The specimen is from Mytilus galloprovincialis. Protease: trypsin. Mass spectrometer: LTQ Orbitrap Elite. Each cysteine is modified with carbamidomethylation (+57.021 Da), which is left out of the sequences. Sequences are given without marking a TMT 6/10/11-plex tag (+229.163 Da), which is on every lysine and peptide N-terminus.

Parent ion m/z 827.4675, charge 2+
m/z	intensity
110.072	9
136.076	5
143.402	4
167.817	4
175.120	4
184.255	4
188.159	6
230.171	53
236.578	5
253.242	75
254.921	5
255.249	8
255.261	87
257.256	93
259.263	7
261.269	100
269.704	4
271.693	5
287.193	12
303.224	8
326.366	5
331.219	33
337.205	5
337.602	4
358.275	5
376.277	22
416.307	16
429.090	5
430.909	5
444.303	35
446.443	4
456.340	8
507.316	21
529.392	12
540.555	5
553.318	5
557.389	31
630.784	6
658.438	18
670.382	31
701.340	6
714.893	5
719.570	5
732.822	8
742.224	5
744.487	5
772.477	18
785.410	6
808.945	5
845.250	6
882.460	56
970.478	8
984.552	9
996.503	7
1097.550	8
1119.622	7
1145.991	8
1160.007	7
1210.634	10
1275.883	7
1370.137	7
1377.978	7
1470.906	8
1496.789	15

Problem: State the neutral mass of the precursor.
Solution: The neutral mass is 1652.920 Da, from (m/z − 1.00728) × 2.

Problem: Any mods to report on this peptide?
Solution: No modification to report.

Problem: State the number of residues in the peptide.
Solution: Length: 10 residues.

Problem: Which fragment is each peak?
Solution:
- 376.277: y1 +K
- 507.316: y2 +M
- 670.382: y3 +Y
- 785.410: y4 +D
- 882.460: y5 +P
- 996.503: y6 +N
- 1097.550: y7 +T
- 1210.634: y8 +I
- 331.219: b1 +T
- 444.303: b2 +I
- 557.389: b3 +I
- 658.438: b4 +T
- 772.477: b5 +N
- 984.552: b7 +PD
- 303.224: a1
- 416.307: a2
- 529.392: a3
- 744.487: a5
- 136.076: immonium Y
- 230.171: intact tag

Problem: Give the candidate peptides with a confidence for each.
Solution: TIITNPDYMK (0.99)

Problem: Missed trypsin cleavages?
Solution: No missed sites.

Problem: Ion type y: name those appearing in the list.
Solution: y1, y2, y3, y4, y5, y6, y7 and y8.

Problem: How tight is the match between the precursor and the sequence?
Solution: The calculated value is m/z 827.4679, and the resulting error is -0.5 ppm.